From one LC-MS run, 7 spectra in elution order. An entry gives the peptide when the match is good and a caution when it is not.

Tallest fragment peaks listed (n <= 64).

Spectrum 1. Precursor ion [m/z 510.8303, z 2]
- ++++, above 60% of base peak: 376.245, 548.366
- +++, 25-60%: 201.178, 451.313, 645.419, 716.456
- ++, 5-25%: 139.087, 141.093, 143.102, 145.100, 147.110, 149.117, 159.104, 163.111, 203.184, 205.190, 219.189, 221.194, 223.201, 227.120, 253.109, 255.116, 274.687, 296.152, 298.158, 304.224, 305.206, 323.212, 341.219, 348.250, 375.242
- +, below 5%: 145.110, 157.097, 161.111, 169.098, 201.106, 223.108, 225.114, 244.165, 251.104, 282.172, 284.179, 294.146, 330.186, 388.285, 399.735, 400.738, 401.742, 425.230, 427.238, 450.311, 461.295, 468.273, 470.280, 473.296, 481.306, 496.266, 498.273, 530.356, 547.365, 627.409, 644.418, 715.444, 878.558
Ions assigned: none
Plausible peptides: not identified

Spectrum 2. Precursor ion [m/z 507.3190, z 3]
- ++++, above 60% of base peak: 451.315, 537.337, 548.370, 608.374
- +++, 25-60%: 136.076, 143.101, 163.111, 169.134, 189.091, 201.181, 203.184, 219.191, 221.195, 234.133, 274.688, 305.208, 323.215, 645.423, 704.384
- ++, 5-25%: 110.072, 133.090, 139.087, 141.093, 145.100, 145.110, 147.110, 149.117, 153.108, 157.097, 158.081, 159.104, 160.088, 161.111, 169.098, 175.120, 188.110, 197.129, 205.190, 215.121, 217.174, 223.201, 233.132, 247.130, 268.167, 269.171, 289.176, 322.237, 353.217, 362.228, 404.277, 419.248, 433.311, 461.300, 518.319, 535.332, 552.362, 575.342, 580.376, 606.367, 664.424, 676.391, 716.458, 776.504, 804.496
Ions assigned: none
Plausible peptides: none found

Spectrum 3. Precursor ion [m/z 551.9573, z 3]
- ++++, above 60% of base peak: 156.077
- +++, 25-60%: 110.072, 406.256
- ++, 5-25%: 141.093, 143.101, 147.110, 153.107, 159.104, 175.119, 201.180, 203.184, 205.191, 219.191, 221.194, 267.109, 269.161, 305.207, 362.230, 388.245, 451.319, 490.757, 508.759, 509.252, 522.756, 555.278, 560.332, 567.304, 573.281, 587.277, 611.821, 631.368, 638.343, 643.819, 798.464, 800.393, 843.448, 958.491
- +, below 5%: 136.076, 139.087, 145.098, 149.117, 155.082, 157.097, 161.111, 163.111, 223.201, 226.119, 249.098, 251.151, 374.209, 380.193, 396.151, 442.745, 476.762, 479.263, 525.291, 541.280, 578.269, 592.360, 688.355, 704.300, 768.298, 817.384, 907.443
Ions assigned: none
Plausible peptides: no confident match

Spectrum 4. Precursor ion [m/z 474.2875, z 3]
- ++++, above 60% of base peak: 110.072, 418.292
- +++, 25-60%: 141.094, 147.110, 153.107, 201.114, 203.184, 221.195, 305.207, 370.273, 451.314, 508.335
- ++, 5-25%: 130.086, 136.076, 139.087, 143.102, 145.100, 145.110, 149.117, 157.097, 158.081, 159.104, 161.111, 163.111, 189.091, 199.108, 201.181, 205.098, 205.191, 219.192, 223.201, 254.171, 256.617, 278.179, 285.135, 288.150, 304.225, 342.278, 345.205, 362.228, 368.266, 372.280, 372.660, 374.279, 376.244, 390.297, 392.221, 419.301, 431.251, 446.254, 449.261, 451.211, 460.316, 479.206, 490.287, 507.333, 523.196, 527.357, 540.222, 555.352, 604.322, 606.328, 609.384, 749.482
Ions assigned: none
Plausible peptides: not identified

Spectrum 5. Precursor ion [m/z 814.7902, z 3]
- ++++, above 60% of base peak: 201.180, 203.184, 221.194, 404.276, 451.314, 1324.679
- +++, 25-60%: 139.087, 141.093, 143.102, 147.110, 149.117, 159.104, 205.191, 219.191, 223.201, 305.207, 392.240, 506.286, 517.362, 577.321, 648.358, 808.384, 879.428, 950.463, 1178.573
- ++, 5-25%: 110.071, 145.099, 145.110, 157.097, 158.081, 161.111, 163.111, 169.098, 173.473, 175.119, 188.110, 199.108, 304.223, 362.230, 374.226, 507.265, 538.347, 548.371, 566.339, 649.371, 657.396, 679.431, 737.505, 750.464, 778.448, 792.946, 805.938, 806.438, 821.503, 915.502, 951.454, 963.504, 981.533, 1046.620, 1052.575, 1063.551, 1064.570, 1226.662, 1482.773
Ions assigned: 175.119 is y1; 1046.620 is y6; 792.946 is y12 2+; 963.504 is y15 2+; 404.276 is b1; 517.362 is b2; 915.502 is b6
Plausible peptides:
1. [+304.2054]-VIPEDGPAAQNPENVK[+304.2054]R: 0.65

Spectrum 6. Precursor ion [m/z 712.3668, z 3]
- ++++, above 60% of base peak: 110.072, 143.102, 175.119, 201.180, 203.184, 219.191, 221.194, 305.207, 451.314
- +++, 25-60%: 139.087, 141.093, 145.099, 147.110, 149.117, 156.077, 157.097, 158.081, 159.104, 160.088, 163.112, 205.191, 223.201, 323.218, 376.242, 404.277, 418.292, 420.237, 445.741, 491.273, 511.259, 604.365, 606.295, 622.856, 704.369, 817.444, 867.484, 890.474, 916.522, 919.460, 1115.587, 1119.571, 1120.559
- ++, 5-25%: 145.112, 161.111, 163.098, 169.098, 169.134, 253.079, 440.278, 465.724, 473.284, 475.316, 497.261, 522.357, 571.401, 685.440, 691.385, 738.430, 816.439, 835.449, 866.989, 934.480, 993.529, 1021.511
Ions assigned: 451.314 is y1; 522.357 is y2; 738.430 is y4; 420.237 is b1; 491.273 is b2; 604.365 is b3; 691.385 is b4; 835.449 is b6; 817.444 is b6-H2O
Plausible peptides:
1. [+304.2054]-DAISSGMANM[+15.9949]VDTAK[+304.2054]: 0.45
2. [+304.2054]-DAISSGM[+15.9949]ANMVDTAK[+304.2054]: 0.40
These differ only in where the modification sits.

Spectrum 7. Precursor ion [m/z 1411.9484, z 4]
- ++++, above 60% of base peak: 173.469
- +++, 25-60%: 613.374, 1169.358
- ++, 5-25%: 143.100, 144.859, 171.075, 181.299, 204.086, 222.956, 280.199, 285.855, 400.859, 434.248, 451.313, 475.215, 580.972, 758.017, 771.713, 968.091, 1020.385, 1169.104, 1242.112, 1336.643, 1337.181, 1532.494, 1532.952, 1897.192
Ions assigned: none
Plausible peptides: unidentified

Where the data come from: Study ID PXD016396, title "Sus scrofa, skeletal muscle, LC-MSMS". The sample was prepared from Sus scrofa domesticus. Weaned piglets were fed a control diet (1.31% lysine), a lysine-deficient diet (0.83%), or a lysine-deficient diet followed by rescue with the control level, to test whether satellite cells and the mTORC1 pathway mediate lysine-driven muscle growth. Longissimus dorsi muscle from day 28 was analysed by 8-plex iTRAQ proteomics, with the three diet groups multiplexed in each run. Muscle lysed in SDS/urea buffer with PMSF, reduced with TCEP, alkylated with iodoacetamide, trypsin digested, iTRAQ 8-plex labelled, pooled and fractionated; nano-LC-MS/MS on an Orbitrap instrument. Recorded for this sample: run type: fraction series; strain: Duroc x Landrace x Large White crossbred; material: longissimus dorsi skeletal muscle; multiplexed diets: control (1.31% lysine), lysine deficiency (0.83% lysine), lysine rescue, pooled reference; fraction: 10. The digestion used trypsin. Instrument = Orbitrap Fusion; fragmentation = HCD.